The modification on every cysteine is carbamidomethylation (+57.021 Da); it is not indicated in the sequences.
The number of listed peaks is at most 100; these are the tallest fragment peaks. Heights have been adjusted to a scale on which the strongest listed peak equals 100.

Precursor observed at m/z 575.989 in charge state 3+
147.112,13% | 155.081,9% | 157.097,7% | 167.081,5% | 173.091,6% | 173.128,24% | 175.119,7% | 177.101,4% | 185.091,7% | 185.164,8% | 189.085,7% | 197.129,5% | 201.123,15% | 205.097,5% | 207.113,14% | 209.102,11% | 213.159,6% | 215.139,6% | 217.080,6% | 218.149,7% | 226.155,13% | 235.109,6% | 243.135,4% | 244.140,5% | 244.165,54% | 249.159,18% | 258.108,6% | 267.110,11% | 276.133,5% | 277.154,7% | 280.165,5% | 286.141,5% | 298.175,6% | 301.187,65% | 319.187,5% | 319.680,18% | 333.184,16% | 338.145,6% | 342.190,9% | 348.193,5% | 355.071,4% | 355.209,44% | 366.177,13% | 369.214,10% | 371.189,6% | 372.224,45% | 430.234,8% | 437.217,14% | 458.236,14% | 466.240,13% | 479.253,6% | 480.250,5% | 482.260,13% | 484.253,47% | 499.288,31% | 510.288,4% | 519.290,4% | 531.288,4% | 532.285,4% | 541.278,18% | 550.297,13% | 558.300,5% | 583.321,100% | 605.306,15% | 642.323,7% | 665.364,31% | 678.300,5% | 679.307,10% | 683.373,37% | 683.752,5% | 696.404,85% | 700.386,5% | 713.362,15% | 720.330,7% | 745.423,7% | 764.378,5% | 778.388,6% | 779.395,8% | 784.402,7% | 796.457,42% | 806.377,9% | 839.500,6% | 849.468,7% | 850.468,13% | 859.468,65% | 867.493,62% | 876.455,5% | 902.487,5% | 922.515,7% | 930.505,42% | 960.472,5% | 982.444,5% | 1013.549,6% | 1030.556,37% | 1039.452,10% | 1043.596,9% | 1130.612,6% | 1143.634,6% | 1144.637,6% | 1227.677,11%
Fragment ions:
ion	m/z
y1+	147.112
internal PS-CO	157.097
internal PS-H2O	167.081
internal PS	185.091
internal LV-CO	185.164
y2-NH3+	201.123
internal AY-CO	207.113
internal HA	209.102
internal LV	213.159
internal LE-CO	215.139
y2+	218.149
internal AY	235.109
internal LE	243.135
internal YL-CO	249.159
internal EQ	258.108
internal EH	267.110
internal YL	277.154
internal PSL-H2O	280.165
internal PSL	298.175
b6-H2O++	333.184
internal EHA	338.145
b6++	342.190
internal LAY	348.193
y3+	355.209
internal VEH	366.177
internal PSLA	369.214
y7++	430.234
internal VEHA	437.217
y4-H2O+	466.240
b4-NH3+	482.260
y4+	484.253
b4+	499.288
y5+	583.321
b6-H2O+	665.364
b6+	683.373
y6+	696.404
b7+	796.457
a8+	839.500
b8-NH3+	850.468
y7+	859.468
b8+	867.493
y8+	930.505
b9+	1030.556
y9+	1043.596
y10+	1130.612
b10+	1143.634
b10+ M+1	1144.637
y11+	1227.677
Peptide candidates:
* KLEQPSLAYLVEHAK (almost certain, 99%)
PTMs: none
Calculated monoisotopic mass: 1724.9461 Da
Matched intensity: 64%
Bonds covered: 11 of 14
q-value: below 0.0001
Protein: Nuclear migration protein NUM1 (NUM1, Q00402)
Protein's organism: Saccharomyces cerevisiae

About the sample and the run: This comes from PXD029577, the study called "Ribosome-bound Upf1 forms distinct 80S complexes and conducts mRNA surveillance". Organism(s): Saccharomyces cerevisiae. The enzyme used for digestion was trypsin.